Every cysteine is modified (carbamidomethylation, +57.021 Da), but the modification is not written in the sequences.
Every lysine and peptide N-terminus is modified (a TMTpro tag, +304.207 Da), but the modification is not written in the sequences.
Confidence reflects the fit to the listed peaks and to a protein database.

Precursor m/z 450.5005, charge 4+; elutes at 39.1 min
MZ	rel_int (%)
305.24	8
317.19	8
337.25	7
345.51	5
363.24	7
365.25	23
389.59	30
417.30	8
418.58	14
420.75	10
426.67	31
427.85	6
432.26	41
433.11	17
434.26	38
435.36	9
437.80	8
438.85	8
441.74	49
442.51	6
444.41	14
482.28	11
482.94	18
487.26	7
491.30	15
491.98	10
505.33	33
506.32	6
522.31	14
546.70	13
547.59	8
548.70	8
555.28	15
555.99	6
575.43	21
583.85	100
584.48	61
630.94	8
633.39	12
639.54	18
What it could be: {"EAQGQQQHHK": "high"}
Mods: only the fixed ones; Precursor error: -0.1 ppm; Bonds covered: 6 of 9; Source protein: Pseudouridylate synthase RPUSD4, mitochondrial (RPUSD4, Q96CM3); Neutral mass: 1797.973 Da; Order taken from the database: H8-K10
Annotation:
* 363.24 = y3++
* 432.26 = y8+++
* 434.26 = b1
* 435.36 = b1 iso1
* 487.26 = b2-H2O
* 491.30 = y5++
* 505.33 = b2
* 506.32 = b2 iso1
* 555.28 = y6++
* 583.85 = y7++
* 633.39 = b3

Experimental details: Sample from Homo sapiens. Conditions of this sample: strain: HEK293A; material: cells; extract: streptavidin pulldown of biotinylated proteins; multiplexed conditions: Galphaq(Q209L)-TurboID, Galphaq(wild type)-TurboID, TurboID-CaaX control. Proteins were cut into peptides with trypsin. Setup: Orbitrap Fusion, CID. Fragment tolerance: 0.5 m/z.